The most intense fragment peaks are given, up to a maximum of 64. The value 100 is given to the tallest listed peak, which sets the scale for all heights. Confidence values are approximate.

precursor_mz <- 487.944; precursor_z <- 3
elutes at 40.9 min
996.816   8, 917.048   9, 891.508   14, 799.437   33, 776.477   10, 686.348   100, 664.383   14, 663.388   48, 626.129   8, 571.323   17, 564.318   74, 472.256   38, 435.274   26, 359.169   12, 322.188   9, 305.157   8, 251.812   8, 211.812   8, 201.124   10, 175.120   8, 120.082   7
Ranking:
1. RSDIVDIVEIFR 0.99
Mods: none
Formula: C65H108N18O20
Monoisotopic mass: 1460.7987 Da
Share of listed intensity explained: 85%
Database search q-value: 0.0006
Precursor neutral mass: 1460.810 Da
Order taken from the database: R1-D3
Ion assignments:
- 120.082: immonium F
- 175.120: y1
- 322.188: y2
- 359.169: b3
- 435.274: y3
- 472.256: b4
- 564.318: y4
- 571.323: b5
- 663.388: y5
- 686.348: b6
- 776.477: y6
- 799.437: b7
- 891.508: y7

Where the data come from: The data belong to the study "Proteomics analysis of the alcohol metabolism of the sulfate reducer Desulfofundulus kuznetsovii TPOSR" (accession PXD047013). The sample was obtained from Desulfofundulus sp. TPOSR. Conditions of this sample: strain: TPOSR (DSM 110707); genome: GCF_011393055.1; material: cells; treatment: methanol (20 mM) as electron donor; time: mid-exponential phase. Digested with trypsin. Fragmentation by HCD; spectra measured on Orbitrap Exploris 480.